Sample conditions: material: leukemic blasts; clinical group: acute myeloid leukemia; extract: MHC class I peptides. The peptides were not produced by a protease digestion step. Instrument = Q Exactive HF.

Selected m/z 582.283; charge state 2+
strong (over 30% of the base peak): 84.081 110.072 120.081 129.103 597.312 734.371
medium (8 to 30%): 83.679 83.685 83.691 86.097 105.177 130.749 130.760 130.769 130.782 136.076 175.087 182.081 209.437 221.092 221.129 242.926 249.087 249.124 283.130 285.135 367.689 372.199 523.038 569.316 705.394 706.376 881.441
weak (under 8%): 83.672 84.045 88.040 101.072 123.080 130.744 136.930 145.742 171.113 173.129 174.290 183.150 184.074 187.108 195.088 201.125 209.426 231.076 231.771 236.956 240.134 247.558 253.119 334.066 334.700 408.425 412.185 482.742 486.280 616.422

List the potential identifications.
RSQPQHFTY
Confidence: 99%

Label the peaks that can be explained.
{"84.045": "immonium Q-NH3", "101.072": "immonium Q", "110.072": "immonium H", "120.081": "immonium F", "136.076": "immonium Y", "182.081": "y1", "221.129": "FT-CO internal", "249.124": "FT internal", "283.130": "y2", "285.135": "HF internal", "367.689": "b6++", "372.199": "b3", "412.185": "y3-H2O", "482.742": "b8-H2O++", "569.316": "a5", "597.312": "b5", "706.376": "a6", "734.371": "b6", "881.441": "b7"}

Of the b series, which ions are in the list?
b3, b5, b6 and b7.

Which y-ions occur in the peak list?
y1 and y2.

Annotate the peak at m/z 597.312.
The peak at m/z 597.312 comes from b5, that is, the first 5 residues (RSQPQ), charge 1+.